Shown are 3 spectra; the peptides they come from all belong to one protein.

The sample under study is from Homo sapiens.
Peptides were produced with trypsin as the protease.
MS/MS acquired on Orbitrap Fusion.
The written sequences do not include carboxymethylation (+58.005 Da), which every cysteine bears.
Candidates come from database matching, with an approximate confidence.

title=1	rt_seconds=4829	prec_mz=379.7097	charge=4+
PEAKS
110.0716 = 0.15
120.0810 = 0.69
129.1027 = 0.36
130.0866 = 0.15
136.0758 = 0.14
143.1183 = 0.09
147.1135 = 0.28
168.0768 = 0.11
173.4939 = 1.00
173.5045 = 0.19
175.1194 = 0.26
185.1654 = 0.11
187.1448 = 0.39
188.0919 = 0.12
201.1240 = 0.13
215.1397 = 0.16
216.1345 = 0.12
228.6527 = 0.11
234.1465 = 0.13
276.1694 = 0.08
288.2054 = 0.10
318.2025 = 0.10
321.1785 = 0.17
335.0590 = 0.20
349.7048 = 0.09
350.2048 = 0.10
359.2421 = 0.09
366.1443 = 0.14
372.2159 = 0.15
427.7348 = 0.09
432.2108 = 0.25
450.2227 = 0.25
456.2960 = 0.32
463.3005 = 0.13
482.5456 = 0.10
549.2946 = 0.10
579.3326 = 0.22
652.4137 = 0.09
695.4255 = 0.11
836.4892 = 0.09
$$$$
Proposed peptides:
1. KHEALFQLVESSK, almost certain, 99%
Marked peaks: Imm-H 110.0716; Imm-F 120.0810; y(1)-H2O 129.1027; y(1)-NH3 130.0866; y(1) 147.1135; y(2)-H2O 216.1345; y(2) 234.1465; y(3) 321.1785; b(7)²⁺ 427.7348; y(4)-H2O 432.2108; y(4) 450.2227; y(5) 549.2946; b(5) 579.3326

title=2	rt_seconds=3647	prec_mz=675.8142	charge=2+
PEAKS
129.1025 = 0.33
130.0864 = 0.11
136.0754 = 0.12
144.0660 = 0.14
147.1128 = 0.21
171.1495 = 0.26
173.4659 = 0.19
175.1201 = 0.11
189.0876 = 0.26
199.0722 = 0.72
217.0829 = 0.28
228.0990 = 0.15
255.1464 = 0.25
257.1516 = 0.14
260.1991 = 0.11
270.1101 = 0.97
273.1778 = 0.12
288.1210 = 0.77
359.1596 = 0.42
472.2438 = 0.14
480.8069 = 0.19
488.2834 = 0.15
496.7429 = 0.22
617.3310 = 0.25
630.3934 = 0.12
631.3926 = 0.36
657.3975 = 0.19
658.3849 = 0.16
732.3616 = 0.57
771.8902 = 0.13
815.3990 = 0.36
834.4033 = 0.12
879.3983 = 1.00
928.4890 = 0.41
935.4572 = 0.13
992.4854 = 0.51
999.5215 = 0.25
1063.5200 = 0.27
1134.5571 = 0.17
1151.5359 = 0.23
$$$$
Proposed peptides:
1. DTAALM[+15.9949]DENNLK, almost certain, 99%
Marked peaks: y(1)-H2O 129.1025; y(1)-NH3 130.0864; y(1) 147.1128; a(2) 189.0876; b(2)-H2O 199.0722; b(2) 217.0829; y(2) 260.1991; b(3)-H2O 270.1101; b(3) 288.1210; b(4) 359.1596; b(5) 472.2438; y(4) 488.2834; y(8)²⁺ 496.7429; y(5) 617.3310; y(6) 732.3616; y(7)-CH4SO 815.3990; y(7) 879.3983; y(8) 992.4854; y(9)-CH4SO 999.5215; y(9) 1063.5200; y(10) 1134.5571

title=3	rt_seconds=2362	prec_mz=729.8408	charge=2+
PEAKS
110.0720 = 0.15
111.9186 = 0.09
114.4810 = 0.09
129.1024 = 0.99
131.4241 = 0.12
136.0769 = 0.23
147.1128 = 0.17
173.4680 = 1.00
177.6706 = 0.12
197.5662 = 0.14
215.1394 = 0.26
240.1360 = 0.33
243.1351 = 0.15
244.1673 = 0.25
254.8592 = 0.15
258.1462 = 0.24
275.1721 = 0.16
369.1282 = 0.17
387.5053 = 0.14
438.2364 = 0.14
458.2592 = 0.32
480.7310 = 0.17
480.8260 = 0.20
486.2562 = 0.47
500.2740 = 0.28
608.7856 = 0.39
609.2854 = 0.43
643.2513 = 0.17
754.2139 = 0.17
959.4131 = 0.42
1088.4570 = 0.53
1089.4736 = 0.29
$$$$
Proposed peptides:
1. LEKEDENYYQK, almost certain, 99%
Marked peaks: y(1)-H2O 129.1024; Imm-Y 136.0769; y(1) 147.1128; a(2) 215.1394; b(2) 243.1351; y(2)-NH3 258.1462; y(2) 275.1721; y(3) 438.2364; b(4) 500.2740; y(9)²⁺ 608.7856; y(9)²⁺ 13C 609.2854; y(7) 959.4131; y(8) 1088.4570

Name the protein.
Nostrin (NOSTRIN, Q8IVI9).

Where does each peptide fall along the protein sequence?
KHEALFQLVESSK (146-158), LEKEDENYYQK (180-190), DTAALMDENNLK (344-355).

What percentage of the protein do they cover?
Residue count: 36 covered of 506 total (7%).